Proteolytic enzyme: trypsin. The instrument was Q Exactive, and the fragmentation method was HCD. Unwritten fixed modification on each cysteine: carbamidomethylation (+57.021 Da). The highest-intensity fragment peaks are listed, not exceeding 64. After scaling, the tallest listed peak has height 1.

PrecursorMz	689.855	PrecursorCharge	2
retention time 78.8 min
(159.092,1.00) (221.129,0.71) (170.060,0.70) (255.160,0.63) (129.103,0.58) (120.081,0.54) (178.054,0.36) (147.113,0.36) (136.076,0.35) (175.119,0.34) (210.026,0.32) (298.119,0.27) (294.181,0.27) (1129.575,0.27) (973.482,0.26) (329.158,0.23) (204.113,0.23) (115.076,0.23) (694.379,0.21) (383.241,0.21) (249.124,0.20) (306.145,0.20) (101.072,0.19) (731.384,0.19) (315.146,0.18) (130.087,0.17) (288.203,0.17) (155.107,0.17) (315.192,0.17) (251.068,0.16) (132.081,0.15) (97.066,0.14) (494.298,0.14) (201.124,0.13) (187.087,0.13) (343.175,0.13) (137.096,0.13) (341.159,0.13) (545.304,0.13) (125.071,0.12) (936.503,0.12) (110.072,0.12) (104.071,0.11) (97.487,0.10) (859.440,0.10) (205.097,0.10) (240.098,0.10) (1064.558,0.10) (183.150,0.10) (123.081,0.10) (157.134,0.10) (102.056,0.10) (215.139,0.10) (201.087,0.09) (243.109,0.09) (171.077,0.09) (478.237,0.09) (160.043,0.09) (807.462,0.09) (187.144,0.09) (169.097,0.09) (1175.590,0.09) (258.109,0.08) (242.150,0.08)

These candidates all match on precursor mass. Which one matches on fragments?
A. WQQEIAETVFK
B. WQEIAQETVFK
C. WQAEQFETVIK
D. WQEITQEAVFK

A fits best.

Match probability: 99%
Matched peaks:
m/z 159.092: immonium W
m/z 129.103: y1-H2O+
m/z 120.081: immonium F
m/z 147.113: y1+
m/z 298.119: b2-NH3+
m/z 294.181: y2+
m/z 694.379: y6+
m/z 101.072: immonium Q
m/z 315.146: b2+
m/z 130.087: y1-NH3+
m/z 494.298: y4+
m/z 936.503: y8+
m/z 1064.558: y9+
m/z 102.056: immonium E
m/z 807.462: y7+
m/z 1175.590: y10-NH3+